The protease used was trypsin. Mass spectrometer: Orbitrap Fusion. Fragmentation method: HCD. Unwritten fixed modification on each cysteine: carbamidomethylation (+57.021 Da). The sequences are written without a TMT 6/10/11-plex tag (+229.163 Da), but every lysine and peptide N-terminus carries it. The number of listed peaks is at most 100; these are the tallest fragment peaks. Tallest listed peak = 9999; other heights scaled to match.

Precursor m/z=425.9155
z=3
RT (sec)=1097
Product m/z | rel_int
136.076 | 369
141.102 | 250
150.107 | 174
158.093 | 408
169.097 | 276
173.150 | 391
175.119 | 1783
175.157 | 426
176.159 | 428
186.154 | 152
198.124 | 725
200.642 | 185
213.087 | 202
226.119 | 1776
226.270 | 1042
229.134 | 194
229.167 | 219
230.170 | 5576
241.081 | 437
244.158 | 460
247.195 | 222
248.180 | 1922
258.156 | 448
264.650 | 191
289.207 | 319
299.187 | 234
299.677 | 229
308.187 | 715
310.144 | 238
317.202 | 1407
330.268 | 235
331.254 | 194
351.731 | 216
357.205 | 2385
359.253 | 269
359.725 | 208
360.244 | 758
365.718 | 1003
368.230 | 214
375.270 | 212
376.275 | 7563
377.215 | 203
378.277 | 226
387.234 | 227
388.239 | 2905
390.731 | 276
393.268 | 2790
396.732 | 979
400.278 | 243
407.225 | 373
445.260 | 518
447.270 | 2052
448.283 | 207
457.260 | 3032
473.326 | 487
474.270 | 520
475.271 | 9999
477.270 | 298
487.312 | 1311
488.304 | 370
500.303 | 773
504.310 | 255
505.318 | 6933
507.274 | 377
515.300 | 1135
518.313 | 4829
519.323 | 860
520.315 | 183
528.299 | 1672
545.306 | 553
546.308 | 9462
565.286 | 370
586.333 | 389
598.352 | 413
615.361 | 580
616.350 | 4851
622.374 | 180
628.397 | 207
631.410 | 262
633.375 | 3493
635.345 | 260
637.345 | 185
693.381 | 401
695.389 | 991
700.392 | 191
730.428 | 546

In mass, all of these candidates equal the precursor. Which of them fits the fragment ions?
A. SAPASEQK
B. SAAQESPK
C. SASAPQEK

(C)
Compare the matched b and y ions: 4 for A, 4 for B and 9 for C.

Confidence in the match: 0.99
Fragment matches: 141.102 is int(AP-CO), 169.097 is int(AP), 198.124 is int(PQ-CO), 226.119 is int(PQ), 230.170 is tag ion, 244.158 is y2-H2O^2, 289.207 is a1, 308.187 is y3-H2O^2, 317.202 is b1, 357.205 is y4-NH3^2, 359.253 is y1-NH3, 360.244 is a2, 365.718 is y4^2, 376.275 is y1, 388.239 is b2, 457.260 is b3-H2O, 475.271 is b3, 487.312 is y2-H2O, 505.318 is y2, 518.313 is a4, 528.299 is b4-H2O, 546.308 is b4, 615.361 is y3-H2O, 616.350 is y3-NH3, 633.375 is y3, 730.428 is y4